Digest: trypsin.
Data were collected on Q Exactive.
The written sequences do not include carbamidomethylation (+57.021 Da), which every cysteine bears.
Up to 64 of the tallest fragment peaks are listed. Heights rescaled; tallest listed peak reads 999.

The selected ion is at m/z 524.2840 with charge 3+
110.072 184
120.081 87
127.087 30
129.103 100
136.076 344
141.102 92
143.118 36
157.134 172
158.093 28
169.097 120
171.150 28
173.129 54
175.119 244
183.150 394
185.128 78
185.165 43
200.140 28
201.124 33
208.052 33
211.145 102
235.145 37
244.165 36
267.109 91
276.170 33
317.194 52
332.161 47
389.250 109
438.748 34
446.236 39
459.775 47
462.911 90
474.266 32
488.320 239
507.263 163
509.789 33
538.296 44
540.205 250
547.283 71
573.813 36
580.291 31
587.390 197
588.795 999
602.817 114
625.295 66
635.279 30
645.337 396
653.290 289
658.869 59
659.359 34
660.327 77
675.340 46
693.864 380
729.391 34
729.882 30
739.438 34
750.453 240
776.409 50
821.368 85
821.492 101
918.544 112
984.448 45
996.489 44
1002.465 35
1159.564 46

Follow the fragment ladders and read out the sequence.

The precursor, m/z 524.2840 with charge state 3+, has neutral mass 1569.830 Da.

Beginning at water plus a proton (19.018), read the y ions from the C-terminus:
y1 175.119: +156.101 = R
y2 276.170: +101.051 = T
y3 389.250: +113.080 = L/I
y4 488.320: +99.070 = V
y5 587.390: +99.070 = V
y6 750.453: +163.063 = Y
y7 821.492: +71.039 = A
y8 918.544: +97.052 = P
From the last y ion to the whole peptide (MH+): 652.29 = unidentified residues

b ions: N-terminus first, starting mass one proton (1.007):
b2 267.109: +266.102 = a gap that may be E + H (this step gives no order)
b ion 540.205: +273.096 = a gap that may be C(+57.02) + L/I, or S + W (this step gives no order)
b ion 653.290: +113.085 = L/I
b ion 984.448: +331.158 = unidentified residues

Sequence with mass gaps: [266.102][273.096]LPAYVVLTR. Read L as L or I.

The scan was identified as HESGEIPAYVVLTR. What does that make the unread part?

HE weighs 266.102, for the gap of 266.102.
SGE weighs 273.096, for the gap of 273.096.
The whole peptide comes to 1569.815 Da, against 1569.830 measured.

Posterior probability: 0.99
Labelled peaks:
110.072 H immonium
136.076 Y immonium
158.093 y1-NH3
175.119 y1
267.109 b2
276.170 y2
332.161 int(PAY)
389.250 y3
459.775 y8 2+
488.320 y4
540.205 b5
587.390 y5
625.295 a6
635.279 b6-H2O
653.290 b6
750.453 y6
821.492 y7
918.544 y8
984.448 b9